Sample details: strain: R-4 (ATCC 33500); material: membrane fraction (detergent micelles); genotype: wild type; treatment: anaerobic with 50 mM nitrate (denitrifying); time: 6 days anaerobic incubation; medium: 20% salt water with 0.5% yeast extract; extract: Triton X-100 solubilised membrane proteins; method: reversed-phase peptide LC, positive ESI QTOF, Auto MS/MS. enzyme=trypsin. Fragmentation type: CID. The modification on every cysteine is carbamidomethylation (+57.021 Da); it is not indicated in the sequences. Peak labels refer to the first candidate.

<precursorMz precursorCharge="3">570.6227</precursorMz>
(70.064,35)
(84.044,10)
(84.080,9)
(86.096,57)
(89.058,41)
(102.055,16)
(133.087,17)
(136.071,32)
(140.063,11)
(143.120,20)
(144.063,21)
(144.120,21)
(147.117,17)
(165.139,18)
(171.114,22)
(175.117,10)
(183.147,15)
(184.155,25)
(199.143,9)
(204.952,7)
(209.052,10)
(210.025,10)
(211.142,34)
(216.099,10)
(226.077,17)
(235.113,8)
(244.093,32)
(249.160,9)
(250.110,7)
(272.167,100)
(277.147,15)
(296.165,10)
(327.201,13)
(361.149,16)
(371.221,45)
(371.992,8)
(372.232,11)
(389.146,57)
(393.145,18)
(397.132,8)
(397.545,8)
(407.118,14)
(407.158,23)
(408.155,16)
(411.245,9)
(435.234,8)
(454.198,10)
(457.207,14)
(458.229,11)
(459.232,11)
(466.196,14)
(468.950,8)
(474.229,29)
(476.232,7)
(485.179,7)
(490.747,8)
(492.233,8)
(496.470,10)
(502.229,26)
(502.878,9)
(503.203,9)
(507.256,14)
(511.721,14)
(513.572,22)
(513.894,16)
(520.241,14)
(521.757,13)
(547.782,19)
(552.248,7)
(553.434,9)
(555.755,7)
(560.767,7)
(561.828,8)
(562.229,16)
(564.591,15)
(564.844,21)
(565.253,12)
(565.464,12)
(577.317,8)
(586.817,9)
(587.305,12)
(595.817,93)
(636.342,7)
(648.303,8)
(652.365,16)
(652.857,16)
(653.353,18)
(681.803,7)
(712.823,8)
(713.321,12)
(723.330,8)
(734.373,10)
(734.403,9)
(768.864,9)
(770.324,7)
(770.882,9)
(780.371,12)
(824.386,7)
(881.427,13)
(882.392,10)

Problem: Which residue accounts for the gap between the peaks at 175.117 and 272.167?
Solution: Gap of 97.050 observed, consistent with residue mass 97.053 for proline (P).

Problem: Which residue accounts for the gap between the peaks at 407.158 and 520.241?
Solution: The spacing comes out at 113.083. That corresponds to leucine or isoleucine (L/I), residue mass 113.084.

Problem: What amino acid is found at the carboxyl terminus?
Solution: Arginine, symbol R.

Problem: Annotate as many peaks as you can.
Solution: 70.06 is imm. P, 84.04 is imm. E-H2O, 86.10 is imm. L/I, 102.06 is a1, 175.12 is y1, 216.10 is a2, 244.09 is b2, 272.17 is y2, 389.15 is b3-H2O, 407.16 is b3, 458.23 is y4, 490.75 is y9++, 502.23 is b4-H2O, 520.24 is b4, 586.82 is y11-H2O++, 587.31 is y11-NH3++, 595.82 is y11++, 652.37 is y12++, 780.37 is y7, 881.43 is y8

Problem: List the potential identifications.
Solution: ENYLPIVTGHQGEPR
Probability correct: 0.99

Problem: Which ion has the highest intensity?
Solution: Peak at m/z 272.167, assigned y2: the last 2 residues (PR), charge 1+.